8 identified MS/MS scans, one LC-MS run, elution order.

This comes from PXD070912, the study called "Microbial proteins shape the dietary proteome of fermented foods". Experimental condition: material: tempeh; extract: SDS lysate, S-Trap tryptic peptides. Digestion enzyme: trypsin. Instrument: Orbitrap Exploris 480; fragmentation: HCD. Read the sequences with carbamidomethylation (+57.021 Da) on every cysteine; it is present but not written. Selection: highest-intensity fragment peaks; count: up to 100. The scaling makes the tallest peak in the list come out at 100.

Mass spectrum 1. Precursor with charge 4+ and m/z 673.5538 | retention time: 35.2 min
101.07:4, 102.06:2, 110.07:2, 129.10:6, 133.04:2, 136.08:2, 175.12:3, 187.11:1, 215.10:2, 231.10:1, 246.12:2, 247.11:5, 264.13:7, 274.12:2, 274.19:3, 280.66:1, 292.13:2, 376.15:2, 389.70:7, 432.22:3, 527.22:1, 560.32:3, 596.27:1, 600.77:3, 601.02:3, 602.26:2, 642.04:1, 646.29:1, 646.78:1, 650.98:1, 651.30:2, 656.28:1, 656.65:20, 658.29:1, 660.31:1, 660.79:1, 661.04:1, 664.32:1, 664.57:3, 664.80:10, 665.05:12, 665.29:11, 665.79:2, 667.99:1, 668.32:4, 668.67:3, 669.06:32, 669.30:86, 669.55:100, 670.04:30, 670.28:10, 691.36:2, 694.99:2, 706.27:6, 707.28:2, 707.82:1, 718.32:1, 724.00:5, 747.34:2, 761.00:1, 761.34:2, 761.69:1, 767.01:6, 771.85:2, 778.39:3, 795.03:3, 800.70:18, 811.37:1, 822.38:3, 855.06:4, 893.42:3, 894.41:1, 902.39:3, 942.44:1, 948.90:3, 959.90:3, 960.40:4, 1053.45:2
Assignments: a1 at 101.07, imm E at 102.06, imm C(cam) at 133.04, imm Y at 136.08, y1 at 175.12, TE internal at 231.10, a2 at 264.13, b2-H2O at 274.12, y4++ at 280.66, b2 at 292.13, b3-NH3 at 376.15, y6++ at 389.70, y3 at 432.22, y4 at 560.32, y19++++ at 600.77, y19++++ isotope at 601.02, y10-NH3++ at 646.78, y15+++ at 656.65, parent-NH3++++ at 669.30, parent-NH3++++ isotope at 669.55, y5 at 691.36, y16+++ at 694.99, b6-H2O at 706.27, y17+++ at 724.00, b12-NH3++ at 747.34, y18+++ at 767.01, y6 at 778.39, y19+++ at 800.70, b13-NH3++ at 811.37, y20+++ at 855.06, y7 at 893.42, b15-NH3++ at 948.90, y8 at 1053.45
Putative peptide: QYTESDKRTCLQQCDSMKQER (99%)

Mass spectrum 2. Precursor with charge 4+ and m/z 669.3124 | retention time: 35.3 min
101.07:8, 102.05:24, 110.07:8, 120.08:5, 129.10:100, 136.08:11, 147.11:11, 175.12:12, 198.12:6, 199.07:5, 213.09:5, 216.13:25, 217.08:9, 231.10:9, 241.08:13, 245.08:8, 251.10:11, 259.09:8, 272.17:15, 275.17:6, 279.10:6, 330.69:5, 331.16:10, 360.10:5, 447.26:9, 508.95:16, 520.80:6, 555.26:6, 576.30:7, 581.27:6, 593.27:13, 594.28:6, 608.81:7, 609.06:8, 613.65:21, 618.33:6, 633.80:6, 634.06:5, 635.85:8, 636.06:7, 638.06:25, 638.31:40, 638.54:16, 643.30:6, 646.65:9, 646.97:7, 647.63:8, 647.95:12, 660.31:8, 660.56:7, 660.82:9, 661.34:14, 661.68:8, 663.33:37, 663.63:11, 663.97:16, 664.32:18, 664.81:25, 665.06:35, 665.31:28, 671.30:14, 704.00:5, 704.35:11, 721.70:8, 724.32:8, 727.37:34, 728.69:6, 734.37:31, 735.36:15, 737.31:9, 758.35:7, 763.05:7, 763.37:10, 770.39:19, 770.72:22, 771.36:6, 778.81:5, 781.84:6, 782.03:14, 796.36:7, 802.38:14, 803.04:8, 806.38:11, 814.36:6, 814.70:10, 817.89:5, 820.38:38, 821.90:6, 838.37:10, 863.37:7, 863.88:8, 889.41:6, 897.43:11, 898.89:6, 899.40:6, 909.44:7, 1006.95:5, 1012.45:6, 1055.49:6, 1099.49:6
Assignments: imm Q at 101.07, imm E at 102.05, imm H at 110.07, y1-H2O at 129.10, imm Y at 136.08, y1 at 147.11, b2-H2O at 198.12, b2 at 216.13, y2 at 275.17, b3 at 331.16, y4 at 447.26, y5 at 576.30, b17+++ at 593.27, y18+++ at 646.65, b18+++ at 647.63, y6 at 663.33, parent-H2O++++ at 664.81, parent-NH3++++ at 665.06, parent-NH3++++ isotope at 665.31, b19+++ at 671.30, y20+++ at 704.00, y7 at 734.37, b7 at 737.31, y22+++ at 782.03, y23+++ at 820.38, y15++ at 821.90, b17++ at 889.41, y8 at 897.43, y9 at 1012.45, y20++ at 1055.49, y10 at 1099.49
Putative peptide: SKDYAGDASHKSKEASDYASETAQK (99%)

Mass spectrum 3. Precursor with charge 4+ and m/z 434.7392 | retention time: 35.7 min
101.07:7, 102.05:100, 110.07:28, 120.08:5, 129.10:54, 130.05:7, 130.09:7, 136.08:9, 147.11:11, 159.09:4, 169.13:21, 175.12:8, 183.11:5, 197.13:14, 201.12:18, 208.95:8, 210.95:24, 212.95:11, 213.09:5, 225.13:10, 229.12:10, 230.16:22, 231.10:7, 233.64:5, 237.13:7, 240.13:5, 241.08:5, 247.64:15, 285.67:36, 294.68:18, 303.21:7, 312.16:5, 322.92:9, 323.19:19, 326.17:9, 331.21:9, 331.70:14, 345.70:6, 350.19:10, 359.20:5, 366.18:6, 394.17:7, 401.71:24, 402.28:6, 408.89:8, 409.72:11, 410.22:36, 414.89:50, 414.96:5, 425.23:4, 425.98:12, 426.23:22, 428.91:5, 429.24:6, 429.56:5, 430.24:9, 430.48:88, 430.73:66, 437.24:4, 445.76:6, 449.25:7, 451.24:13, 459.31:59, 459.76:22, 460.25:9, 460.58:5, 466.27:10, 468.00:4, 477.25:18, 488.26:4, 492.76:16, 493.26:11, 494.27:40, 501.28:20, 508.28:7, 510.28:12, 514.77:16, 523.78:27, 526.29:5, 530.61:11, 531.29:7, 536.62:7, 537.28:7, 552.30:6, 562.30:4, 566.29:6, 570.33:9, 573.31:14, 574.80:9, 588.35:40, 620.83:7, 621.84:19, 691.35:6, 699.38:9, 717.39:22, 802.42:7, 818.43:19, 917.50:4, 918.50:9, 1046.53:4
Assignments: imm E at 102.05, imm H at 110.07, y1-H2O at 129.10, y1-NH3 at 130.09, y1 at 147.11, PV-CO internal at 169.13, VT-H2O internal at 183.11, PV internal at 197.13, VT internal at 201.12, TE-H2O internal at 213.09, EV internal at 229.12, y4++ at 230.16, TE internal at 231.10, VH internal at 237.13, b2-H2O at 240.13, b4++ at 247.64, y5-H2O++ at 285.67, y5++ at 294.68, y2 at 303.21, PVE internal at 326.17, b6++ at 345.70, y6-H2O++ at 350.19, y6++ at 359.20, EVH internal at 366.18, b7-NH3++ at 401.71, y3 at 402.28, y7++ at 409.72, b7++ at 410.22, y11+++ at 414.89, parent-H2O++++ at 430.24, parent-NH3++++ at 430.48, parent-NH3++++ isotope at 430.73, b8-NH3++ at 451.24, y4 at 459.31, b8++ at 459.76, y12+++ at 460.58, a4 at 466.27, b4-NH3 at 477.25, b4 at 494.27, b9-H2O++ at 501.28, b9++ at 510.28, y9-H2O++ at 514.77, y9++ at 523.78, b14+++ at 530.61, y14+++ at 536.62, b10-NH3++ at 566.29, y5-H2O at 570.33, y10++ at 573.31, b10++ at 574.80, y5 at 588.35, y11++ at 621.84, y6-H2O at 699.38, y6 at 717.39, b7-NH3 at 802.42, y7 at 818.43, y8 at 917.50, b8 at 918.50, y9 at 1046.53
Putative peptide: KEVHPVEVTEEGVRK (99%)

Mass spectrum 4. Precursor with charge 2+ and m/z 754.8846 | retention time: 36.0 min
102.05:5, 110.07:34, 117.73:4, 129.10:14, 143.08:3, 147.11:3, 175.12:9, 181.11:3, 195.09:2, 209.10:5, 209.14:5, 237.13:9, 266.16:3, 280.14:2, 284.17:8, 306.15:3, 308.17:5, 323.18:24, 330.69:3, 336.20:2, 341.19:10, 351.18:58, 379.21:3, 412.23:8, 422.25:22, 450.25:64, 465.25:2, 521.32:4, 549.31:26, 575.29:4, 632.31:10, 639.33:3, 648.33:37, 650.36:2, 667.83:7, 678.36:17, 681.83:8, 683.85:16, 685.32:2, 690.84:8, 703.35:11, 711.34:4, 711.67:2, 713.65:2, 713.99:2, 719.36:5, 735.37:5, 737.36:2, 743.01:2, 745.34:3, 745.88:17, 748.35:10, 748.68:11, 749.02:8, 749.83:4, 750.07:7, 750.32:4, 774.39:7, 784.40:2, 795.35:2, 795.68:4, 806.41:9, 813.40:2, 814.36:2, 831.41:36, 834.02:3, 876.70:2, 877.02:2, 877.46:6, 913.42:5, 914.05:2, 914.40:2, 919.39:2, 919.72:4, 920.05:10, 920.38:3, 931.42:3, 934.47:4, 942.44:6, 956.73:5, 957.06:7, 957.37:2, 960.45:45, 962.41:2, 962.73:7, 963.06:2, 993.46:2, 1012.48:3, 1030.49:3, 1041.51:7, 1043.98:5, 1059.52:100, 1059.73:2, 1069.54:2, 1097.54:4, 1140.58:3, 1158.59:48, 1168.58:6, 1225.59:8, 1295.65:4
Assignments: imm E at 102.05, imm H at 110.07, y1-H2O at 129.10, b2 at 143.08, y1 at 147.11, AH-CO internal at 181.11, GH internal at 195.09, AH internal at 209.10, HV-CO internal at 209.14, HV internal at 237.13, y2-H2O at 266.16, AAH internal at 280.14, y2 at 284.17, AHV internal at 308.17, y3-H2O at 323.18, HVV internal at 336.20, y3 at 341.19, b4 at 351.18, AAHV internal at 379.21, y4 at 412.23, a5 at 422.25, b5 at 450.25, HVVE internal at 465.25, a6 at 521.32, b6 at 549.31, y5 at 575.29, y6 at 632.31, y13-H2O++ at 639.33, y13++ at 648.33, a7 at 650.36, b7 at 678.36, b15++ at 681.83, y14++ at 683.85, y7 at 703.35, y15++ at 719.36, b8 at 735.37, parent-H2O++ at 745.88, y8 at 774.39, b9 at 806.41, y9 at 831.41, b10 at 877.46, b11 at 934.47, y10-H2O at 942.44, y10 at 960.45, y11-H2O at 1041.51, y11 at 1059.52, a12 at 1069.54, b12 at 1097.54, y12-H2O at 1140.58, y12 at 1158.59, b13 at 1168.58, b14 at 1225.59, y13 at 1295.65
Putative peptide: AAAHVVEGAAGYAGHK (99%)

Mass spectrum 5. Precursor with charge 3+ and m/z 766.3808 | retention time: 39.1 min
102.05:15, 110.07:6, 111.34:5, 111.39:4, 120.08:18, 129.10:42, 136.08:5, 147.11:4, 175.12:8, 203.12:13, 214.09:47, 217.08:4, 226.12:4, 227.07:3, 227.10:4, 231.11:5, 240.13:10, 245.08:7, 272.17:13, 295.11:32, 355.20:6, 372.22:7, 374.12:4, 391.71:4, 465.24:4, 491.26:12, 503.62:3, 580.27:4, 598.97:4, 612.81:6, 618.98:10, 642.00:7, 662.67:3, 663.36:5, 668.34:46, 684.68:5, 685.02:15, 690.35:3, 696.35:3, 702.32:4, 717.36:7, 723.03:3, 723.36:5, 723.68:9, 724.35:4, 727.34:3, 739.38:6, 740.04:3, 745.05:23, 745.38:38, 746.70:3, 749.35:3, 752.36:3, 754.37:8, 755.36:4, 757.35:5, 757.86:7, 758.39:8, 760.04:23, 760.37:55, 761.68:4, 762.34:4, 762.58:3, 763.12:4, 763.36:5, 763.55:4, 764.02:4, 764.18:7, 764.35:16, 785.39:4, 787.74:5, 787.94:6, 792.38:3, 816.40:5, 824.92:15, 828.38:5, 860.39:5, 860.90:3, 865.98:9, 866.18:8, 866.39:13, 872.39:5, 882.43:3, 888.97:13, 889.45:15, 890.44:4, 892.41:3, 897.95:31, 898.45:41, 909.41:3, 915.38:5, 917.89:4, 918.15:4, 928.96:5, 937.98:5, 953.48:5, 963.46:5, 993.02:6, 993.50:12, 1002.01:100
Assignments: imm E at 102.05, imm F at 120.08, y1-H2O at 129.10, imm Y at 136.08, y1 at 147.11, b2-CH4SO at 231.11, b2 at 295.11, y3-NH3 at 355.20, y3 at 372.22, y17+++ at 668.34, y18+++ at 717.36, parent-CH4SO+++ at 745.05, parent-CH4SO+++ isotope at 745.38, parent-H2O+++ at 760.37, b13++ at 764.35, y14-NH3++ at 816.40, y14++ at 824.92, y15++ at 888.97, y16++ at 953.48, b16++ at 963.46, y17-H2O++ at 993.02, y17-NH3++ at 993.50, y17++ at 1002.01
Putative peptide: FM(+15.99)PEKGSAEYEELRKNPQK (90%)

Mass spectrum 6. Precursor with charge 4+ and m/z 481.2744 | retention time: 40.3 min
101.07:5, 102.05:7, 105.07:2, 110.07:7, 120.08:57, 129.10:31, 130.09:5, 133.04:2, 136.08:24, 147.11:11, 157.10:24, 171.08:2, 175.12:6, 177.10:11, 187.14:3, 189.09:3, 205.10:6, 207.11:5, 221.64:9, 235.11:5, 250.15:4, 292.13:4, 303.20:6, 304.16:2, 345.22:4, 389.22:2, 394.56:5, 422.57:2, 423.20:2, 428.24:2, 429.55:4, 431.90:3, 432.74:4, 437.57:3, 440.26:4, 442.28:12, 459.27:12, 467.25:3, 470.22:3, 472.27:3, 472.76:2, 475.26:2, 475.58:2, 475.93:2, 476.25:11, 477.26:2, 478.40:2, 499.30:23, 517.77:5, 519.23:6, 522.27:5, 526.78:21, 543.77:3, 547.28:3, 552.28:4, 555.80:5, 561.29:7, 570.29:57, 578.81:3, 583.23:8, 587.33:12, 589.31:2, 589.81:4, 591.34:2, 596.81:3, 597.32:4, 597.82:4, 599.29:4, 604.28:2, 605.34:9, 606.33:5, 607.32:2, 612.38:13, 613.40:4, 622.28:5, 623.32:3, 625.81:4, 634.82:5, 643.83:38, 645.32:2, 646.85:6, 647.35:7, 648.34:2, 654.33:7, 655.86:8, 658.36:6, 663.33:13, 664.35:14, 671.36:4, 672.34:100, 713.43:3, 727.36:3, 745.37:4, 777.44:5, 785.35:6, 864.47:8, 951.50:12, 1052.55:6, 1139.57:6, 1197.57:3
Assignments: imm E at 102.05, y1 at 175.12, y4++ at 221.64, y5++ at 250.15, y3 at 345.22, b11+++ at 437.57, y4 at 442.28, b12+++ at 475.26, y5 at 499.30, b9-NH3++ at 547.28, b9++ at 555.80, b10-NH3++ at 596.81, b10++ at 605.34, y6 at 612.38, b11-H2O++ at 646.85, b11-NH3++ at 647.35, b11++ at 655.86, y7 at 713.43
Putative peptide: KVREPKEENVTLGPAVR (90%)
Probably mixed in: VGFSTSSLHSHGVK [z=3] - y1 at 147.11, b2 at 157.10, y3 at 303.20, b3 at 304.16, y4 at 440.26, y6 at 664.35, y7 at 777.44, y8 at 864.47, y9 at 951.50, y10 at 1052.55

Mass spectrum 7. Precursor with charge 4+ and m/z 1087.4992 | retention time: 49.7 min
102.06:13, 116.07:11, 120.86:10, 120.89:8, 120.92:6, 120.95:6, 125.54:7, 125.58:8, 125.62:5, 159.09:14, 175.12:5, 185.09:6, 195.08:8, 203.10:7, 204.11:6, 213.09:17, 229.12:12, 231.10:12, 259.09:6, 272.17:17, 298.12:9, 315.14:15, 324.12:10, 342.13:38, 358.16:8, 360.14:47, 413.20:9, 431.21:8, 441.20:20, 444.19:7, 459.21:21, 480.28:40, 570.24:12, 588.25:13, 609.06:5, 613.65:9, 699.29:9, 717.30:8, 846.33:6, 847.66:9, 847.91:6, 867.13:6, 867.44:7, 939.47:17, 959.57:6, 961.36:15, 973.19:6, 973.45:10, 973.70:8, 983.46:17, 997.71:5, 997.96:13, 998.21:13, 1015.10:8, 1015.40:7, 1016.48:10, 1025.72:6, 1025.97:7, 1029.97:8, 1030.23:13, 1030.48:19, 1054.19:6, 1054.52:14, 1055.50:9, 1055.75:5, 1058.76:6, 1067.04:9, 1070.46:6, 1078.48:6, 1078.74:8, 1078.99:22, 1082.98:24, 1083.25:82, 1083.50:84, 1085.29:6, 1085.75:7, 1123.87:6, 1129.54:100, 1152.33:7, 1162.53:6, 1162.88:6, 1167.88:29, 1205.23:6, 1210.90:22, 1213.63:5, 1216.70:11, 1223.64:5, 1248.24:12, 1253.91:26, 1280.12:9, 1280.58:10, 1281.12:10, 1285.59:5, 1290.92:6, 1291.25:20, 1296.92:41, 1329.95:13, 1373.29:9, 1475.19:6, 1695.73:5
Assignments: a1 at 102.06, y1 at 175.12, a2 at 203.10, b2-H2O at 213.09, EV internal at 229.12, b2 at 231.10, EE internal at 259.09, b3-H2O at 342.13, EVE internal at 358.16, b3 at 360.14, a4 at 431.21, b4-H2O at 441.20, b4 at 459.21, y7++ at 480.28, b5-H2O at 570.24, b5 at 588.25, b6-H2O at 699.29, b6 at 717.30, b7 at 846.33, y15++ at 939.47, b8 at 961.36, y23+++ at 983.46, y32++++ at 997.71, y32++++ isotope at 997.96, y32++++ 2nd isotope at 998.21, y24+++ at 1016.48, y33++++ at 1029.97, y25+++ at 1054.19, y25+++ isotope at 1054.52, parent-H2O++++ at 1082.98, parent-NH3++++ at 1083.25, parent-NH3++++ isotope at 1083.50, y27+++ at 1129.54, y28+++ at 1167.88, y29+++ at 1210.90, y30+++ at 1253.91, y20++ at 1280.12, y31+++ at 1296.92, y32+++ at 1329.95
Putative peptide: ETEVEEEDPELVTCKHQCQQPQQYTEGDKRVCLQR (90%)

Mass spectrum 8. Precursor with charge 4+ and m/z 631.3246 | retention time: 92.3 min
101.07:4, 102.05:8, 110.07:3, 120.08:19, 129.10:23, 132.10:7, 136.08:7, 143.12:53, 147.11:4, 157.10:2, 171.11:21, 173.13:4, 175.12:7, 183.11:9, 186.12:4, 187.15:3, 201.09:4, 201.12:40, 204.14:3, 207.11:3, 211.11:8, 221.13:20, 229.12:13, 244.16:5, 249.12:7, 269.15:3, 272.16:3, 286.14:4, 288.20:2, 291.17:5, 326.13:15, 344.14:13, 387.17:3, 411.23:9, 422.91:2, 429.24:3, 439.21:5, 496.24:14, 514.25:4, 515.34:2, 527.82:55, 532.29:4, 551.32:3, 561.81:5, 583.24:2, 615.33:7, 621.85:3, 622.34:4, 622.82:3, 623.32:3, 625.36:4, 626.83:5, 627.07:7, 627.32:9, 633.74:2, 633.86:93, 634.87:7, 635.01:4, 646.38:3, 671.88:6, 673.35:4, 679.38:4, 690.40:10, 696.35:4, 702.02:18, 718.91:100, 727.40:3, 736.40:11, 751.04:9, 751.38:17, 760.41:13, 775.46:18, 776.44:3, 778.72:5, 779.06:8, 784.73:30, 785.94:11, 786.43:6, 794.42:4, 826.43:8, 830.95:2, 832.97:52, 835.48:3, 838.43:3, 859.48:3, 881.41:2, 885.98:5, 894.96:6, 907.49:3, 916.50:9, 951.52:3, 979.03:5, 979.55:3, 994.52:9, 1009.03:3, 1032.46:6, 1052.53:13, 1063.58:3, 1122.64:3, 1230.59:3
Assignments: imm Q at 101.07, imm E at 102.05, imm H at 110.07, imm F at 120.08, y1-H2O at 129.10, a2 at 143.12, y1 at 147.11, b2 at 171.11, y2-H2O at 186.12, y2 at 204.14, a3 at 244.16, b3 at 272.16, y3 at 291.17, y5 at 551.32, y10++ at 561.81, parent-H2O++++ at 626.83, parent-NH3++++ at 627.07, parent-NH3++++ isotope at 627.32, y6 at 679.38, y19+++ at 702.02, y20+++ at 751.04, y20+++ isotope at 751.38, y21+++ at 784.73, y7 at 794.42, y15++ at 826.43, y16++ at 894.96, y8 at 907.49, y17++ at 951.52, y9 at 994.52, y18++ at 1009.03, y19++ at 1052.53
Putative peptide: AVTFSDLHTEEGIKSLDQFLSGK (99%)